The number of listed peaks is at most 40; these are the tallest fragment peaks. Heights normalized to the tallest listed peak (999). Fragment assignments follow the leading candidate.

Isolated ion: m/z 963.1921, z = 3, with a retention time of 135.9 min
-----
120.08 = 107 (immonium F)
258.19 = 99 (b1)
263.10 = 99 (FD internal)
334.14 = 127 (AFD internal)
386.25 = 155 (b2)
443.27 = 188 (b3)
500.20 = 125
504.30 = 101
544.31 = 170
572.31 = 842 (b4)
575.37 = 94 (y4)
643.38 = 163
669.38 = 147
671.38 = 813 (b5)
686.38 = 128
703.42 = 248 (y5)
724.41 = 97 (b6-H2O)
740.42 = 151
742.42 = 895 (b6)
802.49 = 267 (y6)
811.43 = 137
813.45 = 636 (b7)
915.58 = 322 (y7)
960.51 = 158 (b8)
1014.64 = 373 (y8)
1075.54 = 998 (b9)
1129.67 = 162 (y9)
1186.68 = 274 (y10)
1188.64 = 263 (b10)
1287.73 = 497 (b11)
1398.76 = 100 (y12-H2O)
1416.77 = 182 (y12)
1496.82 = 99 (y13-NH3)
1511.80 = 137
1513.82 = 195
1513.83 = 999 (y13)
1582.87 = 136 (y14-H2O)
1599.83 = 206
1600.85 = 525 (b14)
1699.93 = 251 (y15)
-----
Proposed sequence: (+144.10)-LQGEVAAFDIVSPETGDVLVQAGK(+144.10)R
Assignment confidence: 0.99
Other candidates: none found
Modified residues: an iTRAQ 4-plex tag on the N-terminus and an iTRAQ 4-plex tag on K24
Calculated monoisotopic mass: 2886.5695 Da
Intensity explained: 86%
Cleavages seen: 21 of 24
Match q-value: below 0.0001
Protein: DNA-directed RNA polymerase subunit beta (rpoB, B5ELX2)
Location: 252-276
Taxon: Acidithiobacillus ferrooxidans
Neutral mass: 2886.554 Da
Stretches of unproven order: A22-R25

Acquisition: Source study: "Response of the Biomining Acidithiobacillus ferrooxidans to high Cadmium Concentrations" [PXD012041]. The sample analysed here came from Acidithiobacillus ferrooxidans ATCC 53993. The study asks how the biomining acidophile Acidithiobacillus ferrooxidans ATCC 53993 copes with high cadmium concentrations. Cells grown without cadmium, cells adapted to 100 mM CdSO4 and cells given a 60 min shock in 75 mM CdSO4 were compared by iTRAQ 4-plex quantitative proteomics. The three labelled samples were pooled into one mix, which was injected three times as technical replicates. Sample conditions: strain: ATCC 53993; material: cells; itraq mix: control (114), adapted to 100 mM CdSO4 (115), 60 min shock in 75 mM CdSO4 (116). Proteins were subjected to digestion with trypsin. MS/MS acquired on TripleTOF 5600.